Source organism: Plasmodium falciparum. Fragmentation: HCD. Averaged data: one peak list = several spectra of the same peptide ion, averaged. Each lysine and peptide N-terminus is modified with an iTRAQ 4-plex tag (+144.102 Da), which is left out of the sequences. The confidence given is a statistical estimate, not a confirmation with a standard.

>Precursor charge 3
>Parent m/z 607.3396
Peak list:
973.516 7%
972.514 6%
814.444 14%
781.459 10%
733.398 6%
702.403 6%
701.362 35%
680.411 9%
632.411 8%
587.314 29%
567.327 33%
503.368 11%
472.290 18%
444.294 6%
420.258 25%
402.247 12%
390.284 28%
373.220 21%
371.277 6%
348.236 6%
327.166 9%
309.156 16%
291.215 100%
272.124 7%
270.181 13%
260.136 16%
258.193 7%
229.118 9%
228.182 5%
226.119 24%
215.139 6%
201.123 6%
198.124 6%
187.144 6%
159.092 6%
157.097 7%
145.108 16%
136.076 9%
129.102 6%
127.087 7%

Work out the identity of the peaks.
145.108 cleaved tag, 187.144 internal TL-CO, 198.124 internal PQ-CO, 215.139 internal TL, 226.119 internal PQ, 260.136 b1, 291.215 y1, 309.156 internal PQT-H2O, 327.166 internal PQT, 373.220 b2, 402.247 y2-H2O, 420.258 y2, 444.294 a3, 472.290 b3, 567.327 y3, 587.314 b4, 680.411 y4, 701.362 b5, 781.459 y5, 814.444 b6

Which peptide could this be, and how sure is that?
#1 DLVDNLPQTLFEK | 99%

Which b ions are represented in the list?
b1, b2, b3, b4, b5 and b6.

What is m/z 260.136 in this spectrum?
That's b1 at m/z 260.136, in other words the first residue (D), charge 1+.

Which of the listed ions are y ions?
y1, y2, y3, y4 and y5.